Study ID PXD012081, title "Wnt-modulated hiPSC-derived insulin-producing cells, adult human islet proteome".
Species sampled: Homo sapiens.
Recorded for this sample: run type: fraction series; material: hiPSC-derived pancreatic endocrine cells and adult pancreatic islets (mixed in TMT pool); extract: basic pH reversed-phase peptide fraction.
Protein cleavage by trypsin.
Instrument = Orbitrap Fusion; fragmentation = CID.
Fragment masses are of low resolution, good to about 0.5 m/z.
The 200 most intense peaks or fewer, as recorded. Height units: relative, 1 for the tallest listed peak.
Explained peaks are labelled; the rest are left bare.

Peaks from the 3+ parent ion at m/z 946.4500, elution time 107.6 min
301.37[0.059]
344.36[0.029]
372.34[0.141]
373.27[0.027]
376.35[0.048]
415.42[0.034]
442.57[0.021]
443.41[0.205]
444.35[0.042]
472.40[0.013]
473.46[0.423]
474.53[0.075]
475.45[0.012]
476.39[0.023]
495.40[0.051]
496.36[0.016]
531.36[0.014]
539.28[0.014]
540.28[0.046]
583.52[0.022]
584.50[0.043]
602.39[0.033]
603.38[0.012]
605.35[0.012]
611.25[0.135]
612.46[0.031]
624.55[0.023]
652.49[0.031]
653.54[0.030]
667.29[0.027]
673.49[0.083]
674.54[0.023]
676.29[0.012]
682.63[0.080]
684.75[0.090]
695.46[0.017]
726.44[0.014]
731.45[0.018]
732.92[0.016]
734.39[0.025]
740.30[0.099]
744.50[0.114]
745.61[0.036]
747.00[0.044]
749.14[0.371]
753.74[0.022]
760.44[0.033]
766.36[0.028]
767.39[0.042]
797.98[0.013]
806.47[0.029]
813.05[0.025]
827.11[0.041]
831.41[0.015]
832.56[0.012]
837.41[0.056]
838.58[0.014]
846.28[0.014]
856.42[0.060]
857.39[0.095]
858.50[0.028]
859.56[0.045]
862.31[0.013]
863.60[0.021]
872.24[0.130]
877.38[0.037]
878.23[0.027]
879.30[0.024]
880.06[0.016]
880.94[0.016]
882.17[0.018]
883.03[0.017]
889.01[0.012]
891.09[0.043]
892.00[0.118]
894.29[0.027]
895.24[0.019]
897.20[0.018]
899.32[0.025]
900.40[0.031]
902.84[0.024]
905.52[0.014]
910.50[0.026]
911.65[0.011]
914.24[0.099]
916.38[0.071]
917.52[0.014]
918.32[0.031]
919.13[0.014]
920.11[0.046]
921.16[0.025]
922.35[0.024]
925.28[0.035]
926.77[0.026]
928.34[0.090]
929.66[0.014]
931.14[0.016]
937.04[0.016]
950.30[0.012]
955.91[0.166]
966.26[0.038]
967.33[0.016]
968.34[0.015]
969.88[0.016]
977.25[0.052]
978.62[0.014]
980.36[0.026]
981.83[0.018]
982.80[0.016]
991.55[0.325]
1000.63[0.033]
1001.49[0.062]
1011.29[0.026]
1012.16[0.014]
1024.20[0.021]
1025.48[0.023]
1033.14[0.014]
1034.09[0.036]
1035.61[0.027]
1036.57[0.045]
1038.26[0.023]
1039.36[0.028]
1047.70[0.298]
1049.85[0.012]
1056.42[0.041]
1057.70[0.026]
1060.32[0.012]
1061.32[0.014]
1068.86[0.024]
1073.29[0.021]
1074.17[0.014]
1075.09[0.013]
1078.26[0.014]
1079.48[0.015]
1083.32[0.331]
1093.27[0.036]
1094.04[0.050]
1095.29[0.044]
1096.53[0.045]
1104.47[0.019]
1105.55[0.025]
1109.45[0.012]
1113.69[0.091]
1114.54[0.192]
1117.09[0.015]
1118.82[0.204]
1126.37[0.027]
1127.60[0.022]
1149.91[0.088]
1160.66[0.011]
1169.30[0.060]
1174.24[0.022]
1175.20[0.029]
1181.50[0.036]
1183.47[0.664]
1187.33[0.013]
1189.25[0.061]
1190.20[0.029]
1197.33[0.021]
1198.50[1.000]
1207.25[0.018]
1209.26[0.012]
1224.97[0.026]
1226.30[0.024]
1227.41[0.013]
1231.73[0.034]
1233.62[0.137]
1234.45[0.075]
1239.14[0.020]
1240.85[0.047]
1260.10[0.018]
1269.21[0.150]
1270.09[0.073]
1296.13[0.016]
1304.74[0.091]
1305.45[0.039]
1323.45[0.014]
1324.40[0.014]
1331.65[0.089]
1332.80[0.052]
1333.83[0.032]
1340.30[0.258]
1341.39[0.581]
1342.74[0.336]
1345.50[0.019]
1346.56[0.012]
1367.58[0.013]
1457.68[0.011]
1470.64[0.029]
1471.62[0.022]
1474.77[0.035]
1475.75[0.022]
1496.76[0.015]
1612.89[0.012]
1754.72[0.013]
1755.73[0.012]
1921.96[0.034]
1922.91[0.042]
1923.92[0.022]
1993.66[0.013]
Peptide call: unknown
Measured neutral mass: 2836.328 Da